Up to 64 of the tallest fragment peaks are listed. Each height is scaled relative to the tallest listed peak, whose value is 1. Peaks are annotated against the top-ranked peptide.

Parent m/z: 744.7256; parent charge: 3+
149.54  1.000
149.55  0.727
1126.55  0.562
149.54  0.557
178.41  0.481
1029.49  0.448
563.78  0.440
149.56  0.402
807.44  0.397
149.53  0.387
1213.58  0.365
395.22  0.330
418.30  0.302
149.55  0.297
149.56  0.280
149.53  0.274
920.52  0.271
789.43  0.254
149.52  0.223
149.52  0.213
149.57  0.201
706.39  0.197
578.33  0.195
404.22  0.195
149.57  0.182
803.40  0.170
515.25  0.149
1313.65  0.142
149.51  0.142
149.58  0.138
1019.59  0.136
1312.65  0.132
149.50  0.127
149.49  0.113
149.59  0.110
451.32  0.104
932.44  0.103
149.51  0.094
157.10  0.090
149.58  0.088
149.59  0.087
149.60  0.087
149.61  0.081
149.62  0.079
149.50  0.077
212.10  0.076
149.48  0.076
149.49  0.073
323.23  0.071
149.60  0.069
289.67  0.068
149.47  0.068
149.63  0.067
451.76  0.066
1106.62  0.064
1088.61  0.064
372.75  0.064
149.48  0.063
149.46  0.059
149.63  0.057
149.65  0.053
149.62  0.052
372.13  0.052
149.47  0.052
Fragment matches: 803.40 [y7], 932.44 [y8], 1029.49 [y9], 515.25 [y9^2], 1126.55 [y10], 563.78 [y10^2], 1213.58 [y11], 1312.65 [y12], 418.30 [b1], 578.33 [b2], 706.39 [b3], 807.44 [b4], 920.52 [b5], 1019.59 [b6], 1106.62 [b7], 789.43 [b4-H2O], 1088.61 [b7-H2O], 1313.65 [y12 isotope]
First choice: [+304.2071]-IC[+57.0215]QTLVSPPEGNQEISR
Match confidence: 99%
PTMs: a TMTpro tag on the N-terminus and carbamidomethylation on C2
Chemical formula: C88[13C]7H159N25[15N]2O32S
Calculated mass: 2231.1541 Da
Precursor error: +0.4 ppm
Matched intensity: 35%
Bonds covered: 10 of 16
From protein: Ceramide transfer protein (CERT1, Q9Y5P4)
Observed mass: 2231.155 Da
Residues the ladder does not order: G11-R17

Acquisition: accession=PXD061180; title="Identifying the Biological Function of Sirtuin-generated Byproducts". Source organism: Homo sapiens. Conditions of this sample: strain: HCT116; material: cell lysate; extract: soluble fraction after 48-58 °C heat gradient; multiplexed treatments: water control, O-acetyl-ADP-ribose, ADP-ribose, nicotinamide, NAD, AMP (1 mM each). The sample was digested using trypsin. Setup: Orbitrap Fusion Lumos, HCD.